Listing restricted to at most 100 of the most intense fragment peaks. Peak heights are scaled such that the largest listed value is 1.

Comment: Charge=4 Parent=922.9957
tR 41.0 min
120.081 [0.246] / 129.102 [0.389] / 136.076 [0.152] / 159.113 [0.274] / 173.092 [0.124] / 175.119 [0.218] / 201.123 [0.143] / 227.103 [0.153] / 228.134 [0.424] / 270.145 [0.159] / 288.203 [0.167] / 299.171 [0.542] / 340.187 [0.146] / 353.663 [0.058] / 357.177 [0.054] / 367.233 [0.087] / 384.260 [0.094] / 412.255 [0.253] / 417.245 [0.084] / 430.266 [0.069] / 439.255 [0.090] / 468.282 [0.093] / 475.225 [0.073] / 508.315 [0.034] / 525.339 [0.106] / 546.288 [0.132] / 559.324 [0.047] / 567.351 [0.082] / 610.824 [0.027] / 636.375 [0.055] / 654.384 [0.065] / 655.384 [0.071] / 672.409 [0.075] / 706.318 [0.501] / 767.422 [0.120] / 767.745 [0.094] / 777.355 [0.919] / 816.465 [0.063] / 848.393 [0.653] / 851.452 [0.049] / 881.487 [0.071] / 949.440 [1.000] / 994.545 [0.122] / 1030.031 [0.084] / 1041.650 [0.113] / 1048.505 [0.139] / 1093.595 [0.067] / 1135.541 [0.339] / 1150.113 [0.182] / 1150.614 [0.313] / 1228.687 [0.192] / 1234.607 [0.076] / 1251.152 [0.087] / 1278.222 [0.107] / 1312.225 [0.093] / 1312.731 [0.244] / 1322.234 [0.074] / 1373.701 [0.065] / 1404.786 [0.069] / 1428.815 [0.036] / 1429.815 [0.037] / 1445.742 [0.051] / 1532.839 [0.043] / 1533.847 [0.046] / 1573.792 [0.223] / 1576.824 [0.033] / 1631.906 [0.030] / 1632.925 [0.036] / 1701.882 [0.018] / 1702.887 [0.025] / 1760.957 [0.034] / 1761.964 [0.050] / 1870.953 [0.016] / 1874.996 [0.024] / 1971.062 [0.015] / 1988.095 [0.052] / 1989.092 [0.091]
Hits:
#1 LNAILFKLQFSEQVENIKPEIVSVTAAC[Carbamidomethyl]EELR, 99%
Theoretical neutral mass: 3687.9546 Da | Backbone bonds with an ion: 24 of 31 | Protein: Protein diaphanous homolog 1 (DIAPH1, O60610) | Residues: 937-968 | Residues the ladder does not order: L1-N2, K7-Q9, F10-E12, P19-I21
Annotated peaks:
imm. F	120.081
internal-TA	173.092
y1	175.119
internal-VT	201.123
internal-PE	227.103
b2	228.134
y2	288.203
b3	299.171
internal-PEI	340.187
y5++	353.663
internal-EQV	357.177
a4	384.260
b4	412.255
y3	417.245
internal-PEIV	439.255
internal-IKPE	468.282
y8++	475.225
b5-NH3	508.315
b5	525.339
y4	546.288
b6-NH3	655.384
b6	672.409
y5	706.318
y6	777.355
b14++	816.465
y7	848.393
y15++	851.452
y8	949.440
b17++	994.545
b9	1041.650
y9	1048.505
y10	1135.541
y11	1234.607
b23-H2O++	1312.225
b23-NH3++	1312.731
b12	1404.786
b13	1532.839
b13 isotope	1533.847
y14	1573.792
b14	1631.906
y15	1701.882
y15 isotope	1702.887
b15	1760.957
b15 isotope	1761.964
b16	1874.996
b17-NH3	1971.062
b17	1988.095
b17 isotope	1989.092

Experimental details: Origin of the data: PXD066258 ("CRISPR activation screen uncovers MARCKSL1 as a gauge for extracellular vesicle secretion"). The sample comes from Homo sapiens. Digested with trypsin. Precursors were fragmented using HCD.